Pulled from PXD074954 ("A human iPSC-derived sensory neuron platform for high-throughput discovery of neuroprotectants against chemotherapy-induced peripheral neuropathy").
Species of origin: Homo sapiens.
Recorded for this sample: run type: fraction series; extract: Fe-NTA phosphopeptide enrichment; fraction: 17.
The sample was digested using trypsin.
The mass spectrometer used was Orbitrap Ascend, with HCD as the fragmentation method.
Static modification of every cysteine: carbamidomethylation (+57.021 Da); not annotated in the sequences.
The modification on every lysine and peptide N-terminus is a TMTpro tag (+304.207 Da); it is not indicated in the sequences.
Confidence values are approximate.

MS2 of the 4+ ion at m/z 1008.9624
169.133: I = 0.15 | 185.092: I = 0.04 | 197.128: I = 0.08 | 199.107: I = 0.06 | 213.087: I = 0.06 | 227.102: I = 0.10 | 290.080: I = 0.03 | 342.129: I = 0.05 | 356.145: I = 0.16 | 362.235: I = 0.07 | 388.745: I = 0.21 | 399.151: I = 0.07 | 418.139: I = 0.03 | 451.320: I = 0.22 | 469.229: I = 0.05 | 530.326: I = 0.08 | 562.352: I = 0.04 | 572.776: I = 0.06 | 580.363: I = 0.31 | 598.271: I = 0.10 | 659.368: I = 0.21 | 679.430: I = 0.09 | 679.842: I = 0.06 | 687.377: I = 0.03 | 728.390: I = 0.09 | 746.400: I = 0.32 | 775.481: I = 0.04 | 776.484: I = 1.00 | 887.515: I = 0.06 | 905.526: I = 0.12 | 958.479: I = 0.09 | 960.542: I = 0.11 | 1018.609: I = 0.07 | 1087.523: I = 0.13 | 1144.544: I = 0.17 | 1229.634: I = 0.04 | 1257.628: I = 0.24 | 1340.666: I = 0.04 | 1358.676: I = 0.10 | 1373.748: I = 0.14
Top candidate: GPAESPDEGITTTEGEGECEQT(+79.97)PEELEPVEK (0.45); or GPAESPDEGITTT(+79.97)EGEGECEQTPEELEPVEK (0.40); or GPAESPDEGITT(+79.97)TEGEGECEQTPEELEPVEK (0.15)
These differ only in where the modification sits.
Source protein: Microtubule-associated protein 1B (MAP1B, P46821) | Organism: Homo sapiens | Neutral mass: 4031.820 Da
Interpreted peaks (first sequence): 169.133 internal-PV-CO; 185.092 internal-SP; 197.128 internal-PV; 199.107 internal-PE-CO; 213.087 internal-PD; 227.102 internal-PE; 290.080 internal-EC; 342.129 internal-PDE; 356.145 internal-PEE; 362.235 b1; 388.745 y4++; 399.151 internal-PDEG; 418.139 internal-CEQ; 451.320 y1; 469.229 internal-PEEL; 530.326 b3; 562.352 y2-H2O; 580.363 y2; 598.271 internal-PEELE; 659.368 b4; 679.430 y3; 687.377 y9++; 728.390 b5-H2O; 746.400 b5; 776.484 y4; 887.515 y5-H2O; 905.526 y5; 958.479 b7; 1018.609 y6; 1087.523 b8; 1144.544 b9; 1229.634 a10; 1257.628 b10; 1340.666 b11-H2O; 1358.676 b11; 1373.748 y9